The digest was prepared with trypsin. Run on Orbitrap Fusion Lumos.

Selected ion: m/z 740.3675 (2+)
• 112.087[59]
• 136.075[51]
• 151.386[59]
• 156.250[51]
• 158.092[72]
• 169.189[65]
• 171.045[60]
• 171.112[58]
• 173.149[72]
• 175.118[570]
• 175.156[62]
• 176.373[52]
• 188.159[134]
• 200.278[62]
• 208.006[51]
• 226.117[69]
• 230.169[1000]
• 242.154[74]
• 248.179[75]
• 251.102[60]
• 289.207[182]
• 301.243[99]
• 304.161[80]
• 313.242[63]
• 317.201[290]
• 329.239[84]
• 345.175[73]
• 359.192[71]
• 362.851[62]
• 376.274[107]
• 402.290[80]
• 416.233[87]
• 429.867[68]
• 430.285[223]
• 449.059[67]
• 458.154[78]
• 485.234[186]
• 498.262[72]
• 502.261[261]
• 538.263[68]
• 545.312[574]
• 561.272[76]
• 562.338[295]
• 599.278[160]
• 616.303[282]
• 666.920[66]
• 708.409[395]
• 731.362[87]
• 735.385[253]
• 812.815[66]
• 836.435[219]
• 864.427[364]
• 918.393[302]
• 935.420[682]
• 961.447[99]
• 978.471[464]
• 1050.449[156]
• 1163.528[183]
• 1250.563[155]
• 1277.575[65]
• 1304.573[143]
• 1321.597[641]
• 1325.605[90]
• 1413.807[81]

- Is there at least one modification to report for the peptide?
  Yes. On the peptide: a TMT 6/10/11-plex tag on the N-terminus and oxidation to kynurenine on W4.

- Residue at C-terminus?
  That is arginine (R).

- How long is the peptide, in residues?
  The peptide is 10 residues long.

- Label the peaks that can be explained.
  - 175.118: y1
- 304.161: y2
- 502.261: y4
- 616.303: y5
- 935.420: y7
- 1050.449: y8
- 1163.528: y9
- 317.201: b1
- 430.285: b2
- 545.312: b3
- 735.385: b4
- 864.427: b5
- 978.471: b6
- 158.092: y1-17
- 485.234: y4-17
- 599.278: y5-17
- 918.393: y7-17
- 961.447: b6-17
- 289.207: a1
- 402.290: a2
- 836.435: a5
- 731.362: parent-18^2
- 112.087: immonium R-17
- 230.169: intact tag

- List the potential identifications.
    [+229.1629]-SLDW[+3.9949]ENPTER, probability 90%

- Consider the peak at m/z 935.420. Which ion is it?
  The peak at m/z 935.420 is assigned to y7, which represents the last 7 residues (WENPTER), charge 1+.

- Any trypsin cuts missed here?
  No.